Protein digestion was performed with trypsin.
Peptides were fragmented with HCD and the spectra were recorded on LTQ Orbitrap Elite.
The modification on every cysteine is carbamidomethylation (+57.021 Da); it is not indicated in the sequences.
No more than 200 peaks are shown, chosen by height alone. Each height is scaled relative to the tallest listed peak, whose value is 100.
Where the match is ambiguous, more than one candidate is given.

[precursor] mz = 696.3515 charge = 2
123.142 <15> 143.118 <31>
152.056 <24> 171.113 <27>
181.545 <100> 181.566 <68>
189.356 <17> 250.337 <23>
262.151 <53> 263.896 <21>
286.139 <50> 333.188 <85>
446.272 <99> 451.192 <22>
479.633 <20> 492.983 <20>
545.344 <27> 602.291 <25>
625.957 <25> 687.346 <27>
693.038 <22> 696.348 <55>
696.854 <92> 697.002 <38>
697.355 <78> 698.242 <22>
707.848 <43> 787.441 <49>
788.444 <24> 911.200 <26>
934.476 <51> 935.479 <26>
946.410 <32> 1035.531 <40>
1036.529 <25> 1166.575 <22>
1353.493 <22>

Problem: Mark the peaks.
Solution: y2+ +SR at 262.151, y3+ +A at 333.188, y4+ +L at 446.272, y5+ +V at 545.344, y7+ +NQ at 787.441, y8+ +M[Oxidation] at 934.476, y9+ +T at 1035.531, b2+ +AV at 171.113, b3+ +D at 286.139, y11-H2O++ at 602.291, a2+ at 143.118, precursor-H2O++ at 687.346, precursor++ at 696.348, precursor++ iso1 at 696.854, precursor++ iso2 at 697.355, y7+ iso1 at 788.444, y8+ iso1 at 935.479, y9+ iso1 at 1036.529

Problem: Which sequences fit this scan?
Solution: AVDATM[Oxidation]NQVLASR
Certainty: very strong, 99%

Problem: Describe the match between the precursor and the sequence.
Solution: From the calculated m/z, 696.3510, an error of +0.7 ppm follows.

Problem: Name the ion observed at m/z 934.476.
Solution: The signal at m/z 934.476 corresponds to y8+, namely the last 8 residues (MNQVLASR), charge 1+.